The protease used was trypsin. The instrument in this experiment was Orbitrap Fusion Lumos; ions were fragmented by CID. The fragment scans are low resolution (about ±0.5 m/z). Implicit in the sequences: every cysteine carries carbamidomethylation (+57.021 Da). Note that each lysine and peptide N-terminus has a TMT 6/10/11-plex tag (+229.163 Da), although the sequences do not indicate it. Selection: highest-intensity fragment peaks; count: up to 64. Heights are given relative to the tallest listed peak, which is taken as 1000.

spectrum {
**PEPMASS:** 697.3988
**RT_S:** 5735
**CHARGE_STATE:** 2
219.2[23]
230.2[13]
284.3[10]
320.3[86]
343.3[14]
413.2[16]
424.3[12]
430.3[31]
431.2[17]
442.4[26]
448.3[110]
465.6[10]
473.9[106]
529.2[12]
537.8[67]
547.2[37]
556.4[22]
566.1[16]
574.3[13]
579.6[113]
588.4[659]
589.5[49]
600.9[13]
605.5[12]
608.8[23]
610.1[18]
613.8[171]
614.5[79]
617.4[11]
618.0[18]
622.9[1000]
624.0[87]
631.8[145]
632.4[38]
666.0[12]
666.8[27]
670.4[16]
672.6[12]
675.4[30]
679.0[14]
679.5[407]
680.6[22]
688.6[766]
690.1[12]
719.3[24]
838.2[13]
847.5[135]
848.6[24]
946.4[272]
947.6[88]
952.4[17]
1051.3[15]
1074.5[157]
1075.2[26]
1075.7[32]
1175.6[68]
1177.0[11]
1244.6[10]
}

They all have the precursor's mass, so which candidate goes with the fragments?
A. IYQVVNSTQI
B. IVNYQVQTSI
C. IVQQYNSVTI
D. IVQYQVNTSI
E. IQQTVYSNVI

Final answer: B, IVNYQVQTSI. The b and y ion matches total 4 for A, 16 for B, 4 for C, 8 for D and 2 for E.

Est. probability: 99%
Fragment matches: 688.6 p-H2O++; 946.4 b6; 1074.5 b7; 847.5 b5; 448.3 y4; 947.6 b6 13C; 320.3 y3; 1175.6 b8; 547.2 y5; 430.3 y4-H2O; 675.4 y6; 442.4 b2; 848.6 b5 13C; 719.3 b4; 219.2 y2; 556.4 b3